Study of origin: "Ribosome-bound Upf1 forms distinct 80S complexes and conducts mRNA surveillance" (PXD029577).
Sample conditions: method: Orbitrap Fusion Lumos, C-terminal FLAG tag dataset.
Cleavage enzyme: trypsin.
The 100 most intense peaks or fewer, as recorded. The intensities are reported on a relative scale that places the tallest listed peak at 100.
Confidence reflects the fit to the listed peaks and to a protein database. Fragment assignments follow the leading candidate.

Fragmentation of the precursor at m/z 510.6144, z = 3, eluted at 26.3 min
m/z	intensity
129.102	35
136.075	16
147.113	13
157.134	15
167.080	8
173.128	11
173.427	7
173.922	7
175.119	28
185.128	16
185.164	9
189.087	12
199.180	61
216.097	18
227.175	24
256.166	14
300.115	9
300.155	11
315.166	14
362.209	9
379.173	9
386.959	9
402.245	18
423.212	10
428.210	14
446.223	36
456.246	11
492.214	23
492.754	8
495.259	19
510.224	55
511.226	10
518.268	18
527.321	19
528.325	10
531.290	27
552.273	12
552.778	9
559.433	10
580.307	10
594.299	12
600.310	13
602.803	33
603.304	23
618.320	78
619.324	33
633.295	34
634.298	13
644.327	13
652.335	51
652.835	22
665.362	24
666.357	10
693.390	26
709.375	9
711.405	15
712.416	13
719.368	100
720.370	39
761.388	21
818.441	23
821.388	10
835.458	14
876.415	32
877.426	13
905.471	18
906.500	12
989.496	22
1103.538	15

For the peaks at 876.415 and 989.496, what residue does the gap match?
Gap 113.081: leucine or isoleucine (L/I), residue mass 113.084.

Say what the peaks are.
175.119 y1, 518.268 y4, 633.295 y5, 761.388 y6, 876.415 y7, 989.496 y8, 495.259 y8^2, 1103.538 y9, 552.273 y9^2, 602.803 y10^2, 652.335 y11^2, 227.175 b2, 199.180 a2, 315.166 int VTN, 552.778 y9^2 isotope, 603.304 y10^2 isotope, 634.298 y5 isotope, 652.835 y11^2 isotope

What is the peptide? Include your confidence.
LLVTNLDKDQTNR
Certainty: 99%
Competing matches: none close

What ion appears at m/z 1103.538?
The ion y9 gives the peak at m/z 1103.538; it corresponds to the last 9 residues (NLDKDQTNR), charge 1+.

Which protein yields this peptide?
Transcription initiation factor TFIID subunit 11 (TAF11, Q04226), residues 126 to 138.

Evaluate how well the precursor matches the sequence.
The calculated m/z equals 510.6142; accordingly, the error equals +0.3 ppm.

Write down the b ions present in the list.
b2.